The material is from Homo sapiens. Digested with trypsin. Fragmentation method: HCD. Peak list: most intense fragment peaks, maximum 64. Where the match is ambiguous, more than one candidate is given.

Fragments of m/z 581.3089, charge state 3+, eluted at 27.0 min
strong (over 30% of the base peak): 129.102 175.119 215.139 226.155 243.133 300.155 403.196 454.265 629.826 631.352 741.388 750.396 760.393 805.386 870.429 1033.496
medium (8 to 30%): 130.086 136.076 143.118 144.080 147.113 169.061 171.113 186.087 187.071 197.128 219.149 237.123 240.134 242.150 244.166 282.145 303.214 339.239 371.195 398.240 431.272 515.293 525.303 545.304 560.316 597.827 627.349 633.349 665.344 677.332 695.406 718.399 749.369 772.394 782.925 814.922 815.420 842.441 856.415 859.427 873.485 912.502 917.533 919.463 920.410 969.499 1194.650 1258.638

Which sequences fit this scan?
IEGLAPKLDPEEM(ox)KR
Posterior probability: 99%

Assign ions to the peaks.
175.119,y1
303.214,y2
805.386,y6
403.196,y6²⁺
920.410,y7
1033.496,y8
1258.638,y10
629.826,y10²⁺
665.344,y11²⁺
750.396,y13²⁺
814.922,y14²⁺
243.133,b2
300.155,b3
515.293,y4-CH4SO
371.195,y6-CH4SO²⁺
856.415,y7-CH4SO
969.499,y8-CH4SO
1194.650,y10-CH4SO
597.827,y10-CH4SO²⁺
633.349,y11-CH4SO²⁺
718.399,y13-CH4SO²⁺
741.388,y13-H2O²⁺
282.145,b3-H2O
215.139,a2
143.118,internal GL-CO
169.061,internal EG-H2O
171.113,internal GL
187.071,internal EG
226.155,internal PK
242.150,internal GLA
339.239,internal PKL
454.265,internal PKLD
815.420,y14²⁺ 13C

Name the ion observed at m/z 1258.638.
The ion observed at m/z 1258.638 is y10. It represents the last 10 residues (PKLDPEEMKR), charge 1+.

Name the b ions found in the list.
b2 and b3.

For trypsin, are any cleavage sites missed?
The number of missed sites is 2: after K7 and K14.